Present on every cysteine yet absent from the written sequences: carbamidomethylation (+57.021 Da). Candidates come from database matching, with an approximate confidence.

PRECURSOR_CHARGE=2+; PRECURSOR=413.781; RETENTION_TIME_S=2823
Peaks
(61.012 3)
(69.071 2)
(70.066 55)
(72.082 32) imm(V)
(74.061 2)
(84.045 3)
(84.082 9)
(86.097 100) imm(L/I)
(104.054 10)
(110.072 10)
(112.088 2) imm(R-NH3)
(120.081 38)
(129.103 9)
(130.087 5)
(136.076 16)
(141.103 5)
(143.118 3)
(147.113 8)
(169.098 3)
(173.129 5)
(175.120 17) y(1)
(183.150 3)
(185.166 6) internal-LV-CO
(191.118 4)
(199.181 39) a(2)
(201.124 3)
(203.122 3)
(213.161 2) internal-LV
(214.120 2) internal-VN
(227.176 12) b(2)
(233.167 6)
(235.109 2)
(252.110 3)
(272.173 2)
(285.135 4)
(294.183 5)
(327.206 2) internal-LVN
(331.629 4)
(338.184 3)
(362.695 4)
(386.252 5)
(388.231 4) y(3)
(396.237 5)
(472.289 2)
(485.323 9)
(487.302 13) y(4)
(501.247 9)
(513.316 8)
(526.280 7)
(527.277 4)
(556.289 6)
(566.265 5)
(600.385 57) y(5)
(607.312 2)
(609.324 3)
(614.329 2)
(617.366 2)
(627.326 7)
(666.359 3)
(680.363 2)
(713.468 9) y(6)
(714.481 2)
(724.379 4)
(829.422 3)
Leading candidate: IILVNVR [fairly confident]
Modified residues: none | Formula: C38H71N11O9 | Theoretical neutral mass: 825.5436 Da | Bonds covered: 5 of 6 | Protein match: Tetratricopeptide repeat protein 27 (TTC27, Q6P3X3) | Taxon: Homo sapiens

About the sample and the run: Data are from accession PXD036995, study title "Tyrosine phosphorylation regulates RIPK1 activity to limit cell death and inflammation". Species of origin: Homo sapiens. Sample details: strain: HEK293T; material: cells; genotype: overexpression of Flag-tagged human RIPK1; treatment: anti-Flag pull-down of Flag-RIPK1; extract: anti-Flag immunoprecipitate, in-gel tryptic digest. The peptides come from proteins digested with trypsin. Instrument: Orbitrap Fusion, HCD.